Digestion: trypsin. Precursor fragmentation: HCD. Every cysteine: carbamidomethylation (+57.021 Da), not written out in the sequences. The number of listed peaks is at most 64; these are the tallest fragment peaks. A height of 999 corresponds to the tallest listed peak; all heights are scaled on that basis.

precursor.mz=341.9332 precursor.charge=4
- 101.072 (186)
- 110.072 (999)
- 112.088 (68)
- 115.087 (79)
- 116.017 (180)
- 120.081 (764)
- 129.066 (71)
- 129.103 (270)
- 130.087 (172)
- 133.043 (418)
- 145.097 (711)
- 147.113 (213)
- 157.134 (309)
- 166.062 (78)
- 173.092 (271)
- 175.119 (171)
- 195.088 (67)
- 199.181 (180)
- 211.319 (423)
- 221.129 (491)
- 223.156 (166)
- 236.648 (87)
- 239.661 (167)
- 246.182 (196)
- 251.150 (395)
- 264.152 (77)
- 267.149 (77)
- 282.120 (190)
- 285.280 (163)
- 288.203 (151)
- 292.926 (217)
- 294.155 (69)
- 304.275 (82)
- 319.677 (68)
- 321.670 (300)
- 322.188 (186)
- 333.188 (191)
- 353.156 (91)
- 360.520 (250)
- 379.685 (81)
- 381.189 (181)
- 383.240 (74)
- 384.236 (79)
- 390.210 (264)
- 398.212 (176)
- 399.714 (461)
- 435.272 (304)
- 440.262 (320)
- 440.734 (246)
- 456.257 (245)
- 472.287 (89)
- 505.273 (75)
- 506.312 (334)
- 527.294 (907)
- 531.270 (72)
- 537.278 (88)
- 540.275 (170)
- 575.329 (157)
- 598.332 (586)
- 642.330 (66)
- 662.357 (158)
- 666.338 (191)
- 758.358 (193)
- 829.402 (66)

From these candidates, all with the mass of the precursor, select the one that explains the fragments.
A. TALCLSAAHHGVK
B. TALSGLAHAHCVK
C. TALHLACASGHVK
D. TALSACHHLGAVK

C. Looking at matched b and y ions, we get 7 for A, 6 for B, 14 for C and 6 for D.

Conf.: very high
Ions assigned: imm. H 110.072 | y1-H2O 129.103 | y1-NH3 130.087 | imm. C(cam) 133.043 | a2 145.097 | y1 147.113 | b2 173.092 | y2 246.182 | y5^2 264.152 | internal-SGH 282.120 | internal-GHV 294.155 | internal-ALH 322.188 | internal-ASGH 353.156 | y10^3 360.520 | y7^2 379.685 | internal-SGHV 381.189 | y3 383.240 | y11^3 398.212 | internal-ALHL 435.272 | y4 440.262 | y5 527.294 | y10-H2O^2 531.270 | y10^2 540.275 | y6 598.332 | y7 758.358 | y8 829.402